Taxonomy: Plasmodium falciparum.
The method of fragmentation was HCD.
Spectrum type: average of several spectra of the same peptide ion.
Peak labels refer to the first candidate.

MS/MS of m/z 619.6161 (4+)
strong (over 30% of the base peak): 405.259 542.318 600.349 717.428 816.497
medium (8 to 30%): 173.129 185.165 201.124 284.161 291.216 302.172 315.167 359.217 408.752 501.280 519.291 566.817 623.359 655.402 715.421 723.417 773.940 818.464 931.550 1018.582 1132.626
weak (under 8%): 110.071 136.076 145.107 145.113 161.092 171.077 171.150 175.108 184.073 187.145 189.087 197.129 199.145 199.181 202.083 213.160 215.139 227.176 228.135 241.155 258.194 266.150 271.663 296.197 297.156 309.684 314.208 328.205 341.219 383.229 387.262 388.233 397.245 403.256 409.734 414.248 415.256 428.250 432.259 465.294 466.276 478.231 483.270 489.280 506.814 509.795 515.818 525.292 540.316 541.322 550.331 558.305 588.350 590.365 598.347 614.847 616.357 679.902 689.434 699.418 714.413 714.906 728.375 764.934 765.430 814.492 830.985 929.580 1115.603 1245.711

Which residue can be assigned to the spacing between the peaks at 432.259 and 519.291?
Observed difference: 87.032. Matching residue: serine (S). Residue mass: 87.032.

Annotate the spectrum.
- b6, 717.428
- b7, 816.497
- y3, 542.318
- b5-18, 600.349
- y2, 405.259
- y5, 818.464
- y4, 655.402
- b4, 519.291
- y9^2+, 623.359
- int(ITS-18), 284.161
- b4-18, 501.280
- y8^2+, 566.817
- y12^2+, 773.940
- y8, 1132.626
- y1, 291.216
- y7, 1018.582
- y11^2+, 723.417
- int(LNS), 315.167
- y6, 931.550
- int(SL), 201.124
- int(SL-28), 173.129
- int(ITS), 302.172
- int(VI-28), 185.165
- y10^2+, 679.902
- y7^2+, 509.795
- int(NS-18), 184.073
- int(IT), 215.139
- y3^2+, 271.663
- int(LNS-18), 297.156
- Imm-Y, 136.076
- y5^2+, 409.734
- int(LN), 228.135
- y9, 1245.711
- y12-17^2+, 765.430
- int(VIT), 314.208
- int(TS), 189.087
- y8-17^2+, 558.305
- int(VI), 213.160
- int(VIT-18), 296.197
- int(IT-28), 187.145
- int(ITSL), 415.256
- int(TS-18), 171.077
- y11-17^2+, 714.906
- int(IT-18), 197.129
- int(NS), 202.083
- b3, 432.259
- int(LL-28), 199.181
- y9-17^2+, 614.847
- y2-17, 388.233
- y6^2+, 466.276
- int(LL), 227.176
- y8-17, 1115.603
- b8, 929.580
- int(SLLN), 428.250
- cleaved tag, 145.107
- Imm-H, 110.071
- int(VV), 199.145
- int(NSLY), 478.231
- int(VV-28), 171.150
- y4^2+, 328.205
- y12-18^2+, 764.934
- a6, 689.434
- b1, 258.194
- y3-17, 525.292
- int(TS-28), 161.092
- b6-18, 699.418
- y11-18^2+, 714.413
- int(LLN), 341.219
- b3-18, 414.248

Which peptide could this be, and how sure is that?
(+144.10)-LSSSVVVITSLLNSLYLHNK(+144.10)
Conf.: 99%

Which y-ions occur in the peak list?
y1, y2, y3, y4, y5, y6, y7, y8, y9, y10, y11 and y12.

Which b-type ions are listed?
b1, b3, b4, b6, b7 and b8.

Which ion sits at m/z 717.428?
m/z 717.428: b6, the first 6 residues (LSSSVV), charge 1+.